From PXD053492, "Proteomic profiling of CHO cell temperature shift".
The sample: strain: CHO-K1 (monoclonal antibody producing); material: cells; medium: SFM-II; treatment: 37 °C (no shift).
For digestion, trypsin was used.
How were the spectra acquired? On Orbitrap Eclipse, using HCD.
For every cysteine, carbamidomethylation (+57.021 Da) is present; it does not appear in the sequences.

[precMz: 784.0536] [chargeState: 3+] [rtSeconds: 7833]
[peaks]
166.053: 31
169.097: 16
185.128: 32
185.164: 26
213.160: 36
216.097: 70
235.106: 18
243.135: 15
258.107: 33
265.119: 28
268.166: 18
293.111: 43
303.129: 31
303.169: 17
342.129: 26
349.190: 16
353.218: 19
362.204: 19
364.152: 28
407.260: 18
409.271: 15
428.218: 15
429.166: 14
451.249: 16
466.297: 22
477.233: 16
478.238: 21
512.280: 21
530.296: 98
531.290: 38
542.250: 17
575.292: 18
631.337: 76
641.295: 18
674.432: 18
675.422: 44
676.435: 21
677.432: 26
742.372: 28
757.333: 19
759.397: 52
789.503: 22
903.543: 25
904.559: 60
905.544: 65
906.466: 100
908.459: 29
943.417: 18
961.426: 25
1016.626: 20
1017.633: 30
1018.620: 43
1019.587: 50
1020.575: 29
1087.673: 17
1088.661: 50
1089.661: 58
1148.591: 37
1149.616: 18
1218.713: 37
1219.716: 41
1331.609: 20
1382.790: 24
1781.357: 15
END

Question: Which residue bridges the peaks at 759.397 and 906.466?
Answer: Taking the difference yields 147.069, in agreement with phenylalanine (F), residue mass 147.068.

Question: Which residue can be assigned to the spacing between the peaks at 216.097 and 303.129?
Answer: The spacing of 87.032 matches serine (S), whose residue mass is 87.032.

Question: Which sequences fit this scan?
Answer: SQSPEDLFGLQELFQTPASQK
Posterior probability: 99%
Could also be: none in contention

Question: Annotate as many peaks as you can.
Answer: [(362.204, "y3"), (530.296, "y5"), (631.337, "y6"), (759.397, "y7"), (906.466, "y8"), (1148.591, "y10"), (216.097, "b2"), (303.129, "b3"), (757.333, "b7"), (961.426, "b9"), (1331.609, "b12"), (512.280, "y5-H2O"), (742.372, "y7-NH3"), (943.417, "b9-H2O"), (342.129, "int. PED")]

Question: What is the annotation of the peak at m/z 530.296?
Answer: m/z 530.296 is assigned as y5, that is, the last 5 residues (PASQK), charge 1+.

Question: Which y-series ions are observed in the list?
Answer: y3, y5, y6, y7, y8 and y10.

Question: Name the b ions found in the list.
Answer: b2, b3, b7, b9 and b12.